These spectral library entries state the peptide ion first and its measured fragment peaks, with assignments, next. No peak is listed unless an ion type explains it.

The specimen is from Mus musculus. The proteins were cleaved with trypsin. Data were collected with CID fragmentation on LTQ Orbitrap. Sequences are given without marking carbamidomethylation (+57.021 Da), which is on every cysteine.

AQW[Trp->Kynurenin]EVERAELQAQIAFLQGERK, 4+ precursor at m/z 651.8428
200.1026 3 b2
390.1766 1 b3
519.2191 2 b4
552.2586 4 b9^2
595.3371 2 y10^2
608.8005 4 b10^2
620.0136 3 y16^3
630.8557 4 y11^2
663.0278 5 y17^3
663.3622 6 y17^3 isotope
672.8300 2 b11^2
694.8848 8 y12^2
696.0507 9 y18^3
696.3852 14 y18^3 isotope
708.3478 1 b12^2
739.0648 15 y19^3
751.4267 8 y13^2
802.4235 100 y20^3
815.9483 2 y14^2
816.4500 2 y14^2 isotope
851.4664 2 y15^2
1103.5094 1 b9
Estimated confidence: high